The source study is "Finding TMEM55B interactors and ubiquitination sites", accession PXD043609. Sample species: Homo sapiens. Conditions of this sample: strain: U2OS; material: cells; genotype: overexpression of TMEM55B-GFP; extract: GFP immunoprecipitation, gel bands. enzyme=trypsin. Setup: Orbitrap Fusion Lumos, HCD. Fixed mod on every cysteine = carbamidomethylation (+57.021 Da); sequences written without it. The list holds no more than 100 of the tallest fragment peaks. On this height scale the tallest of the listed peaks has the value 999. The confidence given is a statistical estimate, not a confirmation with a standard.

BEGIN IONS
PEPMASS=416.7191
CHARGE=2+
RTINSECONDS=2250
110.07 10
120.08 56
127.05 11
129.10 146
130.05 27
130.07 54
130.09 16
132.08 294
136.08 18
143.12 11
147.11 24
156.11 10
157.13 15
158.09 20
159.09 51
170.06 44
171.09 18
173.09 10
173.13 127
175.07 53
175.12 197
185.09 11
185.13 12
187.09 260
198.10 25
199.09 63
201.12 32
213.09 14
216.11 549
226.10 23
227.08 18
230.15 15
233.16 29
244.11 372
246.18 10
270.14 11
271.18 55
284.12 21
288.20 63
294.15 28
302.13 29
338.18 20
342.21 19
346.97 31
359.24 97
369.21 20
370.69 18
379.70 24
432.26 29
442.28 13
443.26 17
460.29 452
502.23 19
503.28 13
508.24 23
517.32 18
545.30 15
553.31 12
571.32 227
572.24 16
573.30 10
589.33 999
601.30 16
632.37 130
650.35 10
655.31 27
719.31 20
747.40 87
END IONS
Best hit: GWETAIR 0.99
Modifications: none
Chemical formula: C37H57N11O11
Mass error: -0.3 ppm
Bond coverage: 5 of 6
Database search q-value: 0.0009
Residues the ladder does not order: G1-W2
Peak annotations: 589.33 = y_5 | 216.11 = a_2 | 460.29 = y_4 | 244.11 = b_2 | 571.32 = y_5-H2O | 175.12 = y_1 | 359.24 = y_3 | 288.20 = y_2 | 271.18 = y_2-NH3 | 159.09 = W immonium | 302.13 = int ETA | 379.70 = y_6-NH3(2+) | 226.10 = b_2-H2O | 284.12 = int ETA-H2O | 158.09 = y_1-NH3 | 342.21 = y_3-NH3 | 443.26 = y_4-NH3 | 157.13 = int AI-CO | 442.28 = y_4-H2O | 185.13 = int AI | 173.09 = int TA